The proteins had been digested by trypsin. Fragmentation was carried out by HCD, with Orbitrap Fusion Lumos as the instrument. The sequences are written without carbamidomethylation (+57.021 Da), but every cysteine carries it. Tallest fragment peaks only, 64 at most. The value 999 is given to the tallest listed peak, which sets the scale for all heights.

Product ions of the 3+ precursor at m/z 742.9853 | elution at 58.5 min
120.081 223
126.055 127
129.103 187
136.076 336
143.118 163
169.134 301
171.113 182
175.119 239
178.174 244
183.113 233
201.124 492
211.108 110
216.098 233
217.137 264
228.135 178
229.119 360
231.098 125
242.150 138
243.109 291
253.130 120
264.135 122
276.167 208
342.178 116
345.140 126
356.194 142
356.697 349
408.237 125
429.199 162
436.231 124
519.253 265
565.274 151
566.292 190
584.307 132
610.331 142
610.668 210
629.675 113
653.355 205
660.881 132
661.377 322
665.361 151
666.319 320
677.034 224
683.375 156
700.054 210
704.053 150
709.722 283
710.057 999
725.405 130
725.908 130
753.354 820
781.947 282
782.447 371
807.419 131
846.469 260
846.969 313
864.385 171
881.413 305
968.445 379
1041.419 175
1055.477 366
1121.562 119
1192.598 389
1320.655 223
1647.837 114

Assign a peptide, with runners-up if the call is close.
1. LMSQESYSDMSSQSFNETR (98%)

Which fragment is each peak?
y6 (753.354); y8 (968.445); y9 (1055.477); immonium Y (136.076); y5 (666.319); y7 (881.413); y4 (519.253); a2 (217.137); y1 (175.119); immonium F (120.081); y2 (276.167); b9 (1041.419); y7-NH3 (864.385); int(SQE) (345.140)

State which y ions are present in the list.
y1, y2, y4, y5, y6, y7, y8 and y9.